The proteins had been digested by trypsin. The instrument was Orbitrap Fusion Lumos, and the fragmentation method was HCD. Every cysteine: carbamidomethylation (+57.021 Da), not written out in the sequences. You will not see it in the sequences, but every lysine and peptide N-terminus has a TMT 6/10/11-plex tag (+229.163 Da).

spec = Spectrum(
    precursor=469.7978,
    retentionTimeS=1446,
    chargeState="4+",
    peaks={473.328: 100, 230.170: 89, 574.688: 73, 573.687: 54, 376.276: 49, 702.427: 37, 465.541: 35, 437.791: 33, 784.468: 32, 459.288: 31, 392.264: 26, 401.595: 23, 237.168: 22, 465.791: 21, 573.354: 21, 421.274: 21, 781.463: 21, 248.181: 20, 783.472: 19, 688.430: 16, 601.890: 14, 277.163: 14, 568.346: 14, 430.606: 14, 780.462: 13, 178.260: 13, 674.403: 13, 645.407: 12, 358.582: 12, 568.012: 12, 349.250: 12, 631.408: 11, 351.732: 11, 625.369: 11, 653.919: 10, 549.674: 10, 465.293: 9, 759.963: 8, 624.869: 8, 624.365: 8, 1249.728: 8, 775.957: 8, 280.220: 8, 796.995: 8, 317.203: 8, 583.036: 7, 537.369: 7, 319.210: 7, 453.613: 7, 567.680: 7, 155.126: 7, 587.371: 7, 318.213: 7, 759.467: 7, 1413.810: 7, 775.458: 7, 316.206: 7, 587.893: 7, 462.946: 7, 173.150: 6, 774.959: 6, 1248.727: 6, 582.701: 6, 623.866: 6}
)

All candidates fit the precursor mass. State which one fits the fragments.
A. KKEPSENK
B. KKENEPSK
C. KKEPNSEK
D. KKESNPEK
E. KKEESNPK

E

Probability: 0.99
Matched peaks: 473.328: y2, 230.170: intact tag, 376.276: y1, 702.427: b6^2, 465.541: prec-17^4, 401.595: b4^3, 237.168: y2^2, 465.791: prec-17^4+i, 601.890: b4^2, 430.606: b5^3, 674.403: y4, 645.407: b5^2, 358.582: b3^3, 465.293: prec-18^4, 537.369: b3^2, 587.371: y3